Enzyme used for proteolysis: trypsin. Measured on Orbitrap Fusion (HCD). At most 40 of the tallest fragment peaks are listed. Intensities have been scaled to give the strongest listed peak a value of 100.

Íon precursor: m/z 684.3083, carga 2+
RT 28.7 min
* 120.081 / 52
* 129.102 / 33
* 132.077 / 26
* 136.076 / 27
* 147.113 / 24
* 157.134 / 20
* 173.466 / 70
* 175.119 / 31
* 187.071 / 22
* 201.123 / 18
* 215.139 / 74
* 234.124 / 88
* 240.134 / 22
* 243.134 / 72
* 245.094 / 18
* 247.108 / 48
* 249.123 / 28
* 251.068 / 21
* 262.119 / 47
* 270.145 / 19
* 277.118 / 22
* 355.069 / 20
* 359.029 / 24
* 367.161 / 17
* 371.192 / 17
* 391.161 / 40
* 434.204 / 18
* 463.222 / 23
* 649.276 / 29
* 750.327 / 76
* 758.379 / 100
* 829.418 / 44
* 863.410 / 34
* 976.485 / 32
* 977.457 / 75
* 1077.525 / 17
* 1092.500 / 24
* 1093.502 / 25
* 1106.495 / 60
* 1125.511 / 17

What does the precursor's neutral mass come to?
Subtract 1.00728 from the m/z and multiply the result by 2: 1366.602 Da.

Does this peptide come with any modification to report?
No modifications to list.

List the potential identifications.
NFENLTTDEER (0.99)

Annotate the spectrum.
* 234.124 = a2
* 750.327 = y6
* 977.457 = y8
* 1106.495 = y9
* 120.081 = F immonium
* 262.119 = b2
* 391.161 = b3
* 863.410 = y7
* 175.119 = y1
* 649.276 = y5
* 245.094 = b2-17

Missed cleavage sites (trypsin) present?
No, none.

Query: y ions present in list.
y1, y5, y6, y7, y8 and y9.

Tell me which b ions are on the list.
b2 and b3.